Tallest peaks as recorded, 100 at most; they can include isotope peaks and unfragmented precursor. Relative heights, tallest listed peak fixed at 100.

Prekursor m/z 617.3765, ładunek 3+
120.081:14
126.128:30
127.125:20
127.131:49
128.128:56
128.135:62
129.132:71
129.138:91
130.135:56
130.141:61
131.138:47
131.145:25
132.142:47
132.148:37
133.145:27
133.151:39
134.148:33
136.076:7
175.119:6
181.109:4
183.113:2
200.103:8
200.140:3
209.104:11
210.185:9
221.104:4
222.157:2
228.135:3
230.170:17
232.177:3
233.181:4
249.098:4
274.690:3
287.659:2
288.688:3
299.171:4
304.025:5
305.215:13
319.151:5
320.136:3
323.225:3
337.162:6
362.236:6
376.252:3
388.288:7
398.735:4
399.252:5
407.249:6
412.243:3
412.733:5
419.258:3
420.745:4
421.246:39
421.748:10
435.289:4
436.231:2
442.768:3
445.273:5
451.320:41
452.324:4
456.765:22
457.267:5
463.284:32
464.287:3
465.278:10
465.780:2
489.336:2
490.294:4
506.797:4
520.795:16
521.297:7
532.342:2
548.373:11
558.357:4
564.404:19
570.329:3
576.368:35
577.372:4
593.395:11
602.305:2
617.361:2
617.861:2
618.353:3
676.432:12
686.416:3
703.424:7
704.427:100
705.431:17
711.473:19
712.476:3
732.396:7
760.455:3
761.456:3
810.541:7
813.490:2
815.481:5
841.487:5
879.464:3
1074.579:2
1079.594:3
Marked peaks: y1+ (451.320), y2+ (564.404), y3+ (711.473), y4+ (810.541), b1+ (362.236), b2+ (463.284), b3+ (576.368), b4+ (704.427), b5+ (841.487), b5++ (421.246), b6++ (456.765), b7++ (520.795), b8++ (570.329), b2-H2O+ (445.273), b3-H2O+ (558.357), b4-H2O+ (686.416), b5-H2O++ (412.243), b5-NH3++ (412.733), a2+ (435.289), a3+ (548.373), a4+ (676.432), a5+ (813.490), internal HA-CO (181.109), internal AQ (200.103), internal QV-CO (200.140), internal HA (209.104), internal QV (228.135), internal AQV (299.171), internal QHA (337.162), internal HAQV (436.231), immonium F (120.081), intact tag (305.215), reporter ion (126.128), reporter ion (127.125), reporter ion (127.131), reporter ion (128.128), reporter ion (128.135), reporter ion (129.132), reporter ion (129.138), reporter ion (130.135), reporter ion (130.141), reporter ion (131.138), reporter ion (131.145), reporter ion (132.142), reporter ion (132.148), reporter ion (133.145), reporter ion (133.151), reporter ion (134.148), b5++ iso1 (421.748), y1+ iso1 (452.324), b6++ iso1 (457.267), b2+ iso1 (464.287), b7++ iso1 (521.297), b3+ iso1 (577.372), b4+ iso1 (705.431), y3+ iso1 (712.476)
Sequences that fit:
#1 [TMTpro]-GTLQHAQVFLK[TMTpro]	almost certain, 99%
Mods: a TMTpro tag on the N-terminus and a TMTpro tag on K11
Theoretical neutral mass: 1849.1071 Da
Mass error: +0.3 ppm
Intensity explained: 87%
Bond coverage: 10 of 10
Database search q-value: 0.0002
Protein match: Cystathionine gamma-lyase (Cth, P18757)
Residues: 319-329
Precursor neutral mass: 1849.108 Da
Order not fixed by the main ion series: none

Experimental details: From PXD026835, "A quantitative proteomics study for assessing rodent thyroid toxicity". The sample was taken from Rattus norvegicus. Male Wistar rats were fed the direct thyroid toxicant propylthiouracil or the indirect toxicant phenytoin at two doses for 2 or 4 weeks, or 4 weeks plus 2 weeks recovery, with vehicle-diet controls, to study thyroid toxicity by multi-omics. Liver and thyroid proteomes were measured in TMTpro 16-plex mixes, each combining treatment groups, controls and a pooled reference. The runs here are the two fractions of one liver TMT mix. The protease here was trypsin. MS/MS on Q Exactive HF, fragmentation by HCD.